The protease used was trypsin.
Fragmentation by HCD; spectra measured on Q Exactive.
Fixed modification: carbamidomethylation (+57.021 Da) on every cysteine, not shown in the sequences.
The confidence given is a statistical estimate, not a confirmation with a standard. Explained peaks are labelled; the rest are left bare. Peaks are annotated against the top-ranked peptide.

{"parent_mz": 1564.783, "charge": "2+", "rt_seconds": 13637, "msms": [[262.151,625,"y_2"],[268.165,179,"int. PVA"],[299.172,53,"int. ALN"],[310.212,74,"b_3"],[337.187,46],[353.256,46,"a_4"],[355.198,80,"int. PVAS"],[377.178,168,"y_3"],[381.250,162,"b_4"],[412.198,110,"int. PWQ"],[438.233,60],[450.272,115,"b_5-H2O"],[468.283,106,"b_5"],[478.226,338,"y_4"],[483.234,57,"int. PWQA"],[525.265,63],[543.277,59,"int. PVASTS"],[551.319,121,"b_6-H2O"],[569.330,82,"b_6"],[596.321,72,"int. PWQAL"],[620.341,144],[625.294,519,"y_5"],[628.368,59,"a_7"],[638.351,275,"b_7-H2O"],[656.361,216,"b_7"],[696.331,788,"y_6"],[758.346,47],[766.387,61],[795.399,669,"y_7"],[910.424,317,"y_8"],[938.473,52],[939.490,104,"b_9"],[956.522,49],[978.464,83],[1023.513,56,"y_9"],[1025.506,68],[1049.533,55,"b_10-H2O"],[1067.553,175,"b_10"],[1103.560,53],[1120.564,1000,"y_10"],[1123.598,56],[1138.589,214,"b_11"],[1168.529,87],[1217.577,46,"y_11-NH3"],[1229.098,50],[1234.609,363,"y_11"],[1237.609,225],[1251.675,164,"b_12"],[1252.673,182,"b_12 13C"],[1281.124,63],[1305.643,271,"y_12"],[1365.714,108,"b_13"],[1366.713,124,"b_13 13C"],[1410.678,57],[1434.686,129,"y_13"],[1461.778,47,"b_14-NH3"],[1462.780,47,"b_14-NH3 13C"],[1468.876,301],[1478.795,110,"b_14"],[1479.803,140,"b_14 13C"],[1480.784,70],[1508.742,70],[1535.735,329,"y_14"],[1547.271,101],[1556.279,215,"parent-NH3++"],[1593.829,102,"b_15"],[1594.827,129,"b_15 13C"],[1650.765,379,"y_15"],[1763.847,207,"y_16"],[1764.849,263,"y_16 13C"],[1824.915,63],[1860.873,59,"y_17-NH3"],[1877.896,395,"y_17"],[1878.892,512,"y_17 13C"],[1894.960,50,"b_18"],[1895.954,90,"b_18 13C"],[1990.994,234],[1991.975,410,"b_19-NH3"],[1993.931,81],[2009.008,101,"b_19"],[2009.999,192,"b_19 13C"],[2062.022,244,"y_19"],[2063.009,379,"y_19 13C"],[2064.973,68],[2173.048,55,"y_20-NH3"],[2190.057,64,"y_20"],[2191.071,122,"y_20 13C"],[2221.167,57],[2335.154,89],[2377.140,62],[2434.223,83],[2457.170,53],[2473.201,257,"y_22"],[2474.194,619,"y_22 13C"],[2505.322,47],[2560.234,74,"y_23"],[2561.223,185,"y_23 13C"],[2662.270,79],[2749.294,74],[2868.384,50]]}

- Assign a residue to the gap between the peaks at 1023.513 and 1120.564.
  The separation is 97.051, consistent with proline (P) at residue mass 97.053.

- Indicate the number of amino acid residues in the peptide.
  A total of 29 residues.

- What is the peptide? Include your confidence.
  1. LPVASTSPWQALNLDTEANPLDVAFTDSR [confident]